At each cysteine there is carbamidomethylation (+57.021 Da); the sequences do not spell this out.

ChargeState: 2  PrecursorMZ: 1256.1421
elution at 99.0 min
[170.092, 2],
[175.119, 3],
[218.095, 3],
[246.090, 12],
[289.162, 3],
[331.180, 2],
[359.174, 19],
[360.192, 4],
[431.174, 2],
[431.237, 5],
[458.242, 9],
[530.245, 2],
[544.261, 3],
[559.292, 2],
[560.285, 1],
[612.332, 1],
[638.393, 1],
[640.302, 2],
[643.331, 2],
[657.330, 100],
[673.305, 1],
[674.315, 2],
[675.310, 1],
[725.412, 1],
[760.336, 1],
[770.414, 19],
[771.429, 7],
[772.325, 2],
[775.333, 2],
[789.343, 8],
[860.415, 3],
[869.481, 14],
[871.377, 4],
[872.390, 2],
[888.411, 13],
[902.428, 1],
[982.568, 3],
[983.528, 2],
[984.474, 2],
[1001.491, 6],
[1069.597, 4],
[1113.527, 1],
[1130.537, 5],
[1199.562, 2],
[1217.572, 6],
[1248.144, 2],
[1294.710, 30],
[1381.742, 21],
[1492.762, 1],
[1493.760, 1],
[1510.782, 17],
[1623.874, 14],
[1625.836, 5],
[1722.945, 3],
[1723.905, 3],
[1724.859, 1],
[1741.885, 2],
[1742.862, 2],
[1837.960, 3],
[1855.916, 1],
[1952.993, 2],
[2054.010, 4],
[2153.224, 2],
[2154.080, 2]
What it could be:
  NMIVTDDVIESPQSIVIPEAANR, 0.99
Chemical formula: C107H179N29O38S; Explained intensity: 85%; Bond coverage: 18 of 22; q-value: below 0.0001; Precursor neutral mass: 2510.270 Da; Residues the ladder does not order: N1-M2, P12-Q13, P18-E19
Peak labels: y1 = 175.119, a2 = 218.095, b2 = 246.090, y2 = 289.162, a3 = 331.180, b3 = 359.174, int. VTDD = 431.174, y4 = 431.237, b4 = 458.242, b5 = 559.292, y6-NH3 = 640.302, y6 = 657.330, b6 = 674.315, y7 = 770.414, b7-NH3 = 772.325, b7 = 789.343, a8 = 860.415, y8 = 869.481, b8-NH3 = 871.377, b8 = 888.411, y9 = 982.568, b9-NH3 = 984.474, b9 = 1001.491, y10 = 1069.597, b10 = 1130.537, b11-H2O = 1199.562, b11 = 1217.572, y12 = 1294.710, y13 = 1381.742, y14-H2O = 1492.762, y14-NH3 = 1493.760, y14 = 1510.782, y15 = 1623.874, y16 = 1722.945, y17 = 1837.960, y18 = 1952.993

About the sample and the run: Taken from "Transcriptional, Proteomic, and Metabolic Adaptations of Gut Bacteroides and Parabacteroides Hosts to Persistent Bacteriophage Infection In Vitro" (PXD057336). Enzymatic digestion was performed using trypsin. MS2 spectra: HCD, acquired on Orbitrap Exploris 480.